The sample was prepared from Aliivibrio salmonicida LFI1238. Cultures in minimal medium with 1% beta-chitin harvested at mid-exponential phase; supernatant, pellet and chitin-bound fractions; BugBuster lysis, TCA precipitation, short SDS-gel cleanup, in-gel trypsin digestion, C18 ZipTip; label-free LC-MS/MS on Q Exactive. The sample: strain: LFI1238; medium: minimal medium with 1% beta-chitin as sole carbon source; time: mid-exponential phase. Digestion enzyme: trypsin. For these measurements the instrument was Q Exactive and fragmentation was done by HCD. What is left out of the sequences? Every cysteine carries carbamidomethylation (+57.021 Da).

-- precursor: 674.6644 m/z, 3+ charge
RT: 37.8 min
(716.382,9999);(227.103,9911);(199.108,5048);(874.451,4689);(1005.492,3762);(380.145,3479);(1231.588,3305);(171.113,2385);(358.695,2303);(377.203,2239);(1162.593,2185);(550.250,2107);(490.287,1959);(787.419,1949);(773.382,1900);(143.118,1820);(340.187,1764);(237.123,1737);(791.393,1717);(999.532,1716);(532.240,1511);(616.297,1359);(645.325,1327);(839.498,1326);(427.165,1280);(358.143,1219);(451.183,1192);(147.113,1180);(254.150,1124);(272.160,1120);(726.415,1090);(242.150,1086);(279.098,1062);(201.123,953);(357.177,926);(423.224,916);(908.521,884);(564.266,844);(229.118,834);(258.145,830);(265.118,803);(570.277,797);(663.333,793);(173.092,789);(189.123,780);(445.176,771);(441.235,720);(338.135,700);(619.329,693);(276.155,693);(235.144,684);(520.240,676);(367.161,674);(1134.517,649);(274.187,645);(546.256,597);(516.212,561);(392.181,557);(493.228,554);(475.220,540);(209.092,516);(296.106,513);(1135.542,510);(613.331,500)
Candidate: VATYDLQPEMSAPELTEK (99%)
Matched intensity: 84%
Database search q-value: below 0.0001
From protein: 2,3-bisphosphoglycerate-independent phosphoglycerate mutase (gpmI, B6EHF5)
Protein positions: 369-386
Precursor neutral mass: 2020.971 Da
Order taken from the database: V1-A2, Y4-D5, P8-E9
Peaks accounted for:
143.118 a2
147.113 y1
171.113 b2
173.092 int. AT
199.108 int. PE-CO
201.123 int. DL-CO
209.092 int. PE-H2O
227.103 int. PE
229.118 int. DL
237.123 int. TY-CO
242.150 int. LQ
254.150 b3-H2O
258.145 y2-H2O
265.118 int. TY
272.160 b3
276.155 y2
279.098 int. YD
340.187 int. PEL
357.177 int. DLQ
358.143 int. PEM
358.695 y6^2+
377.203 y3
380.145 int. TYD
392.181 int. YDL
441.235 int. PELT
445.176 int. PEMS
451.183 int. ATYD
490.287 y4
493.228 int. TYDL
516.212 int. PEMSA
520.240 int. YDLQ
532.240 b5-H2O
550.250 b5
570.277 int. PELTE
616.297 y11^2+
619.329 y5
645.325 b6-H2O
663.333 b6
716.382 y6
773.382 b7-H2O
787.419 y7
791.393 b7
874.451 y8
1005.492 y9
1231.588 y11